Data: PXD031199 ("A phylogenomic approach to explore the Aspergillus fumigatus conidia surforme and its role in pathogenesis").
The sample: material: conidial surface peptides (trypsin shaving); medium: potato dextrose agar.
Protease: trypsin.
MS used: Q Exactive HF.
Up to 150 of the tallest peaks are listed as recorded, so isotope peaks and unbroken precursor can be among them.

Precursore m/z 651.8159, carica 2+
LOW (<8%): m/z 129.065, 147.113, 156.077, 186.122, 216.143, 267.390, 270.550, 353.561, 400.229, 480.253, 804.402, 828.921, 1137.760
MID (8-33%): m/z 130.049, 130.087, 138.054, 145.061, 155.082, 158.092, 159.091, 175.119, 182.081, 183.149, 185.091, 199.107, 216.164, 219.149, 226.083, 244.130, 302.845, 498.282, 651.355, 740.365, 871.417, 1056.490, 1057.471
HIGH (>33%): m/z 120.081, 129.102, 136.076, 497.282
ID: VFGQMNEPPGAR
ID confidence: 99%
Molecular formula: C56H87N17O17S
Monoisotopic mass: 1301.6187 Da
Error: -1.1 ppm
Share of listed intensity explained: 44%
Bond coverage: 7 of 11
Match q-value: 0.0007
Neutral mass: 1301.617 Da
Cleavage: one end was not made by the enzyme
Stretches of unproven order: V1-F2, G3-Q4, N6-E7, P9-G10
Peak annotations: 175.12 -> y1, 400.23 -> y4, 497.28 -> y5, 740.37 -> y7, 871.42 -> y8, 1056.49 -> y10, 1057.47 -> b10, 158.09 -> y1-NH3, 480.25 -> y5-NH3, 219.15 -> a2, 129.07 -> internal-GA, 155.08 -> internal-PG, 120.08 -> immonium F, 498.28 -> y5 isotope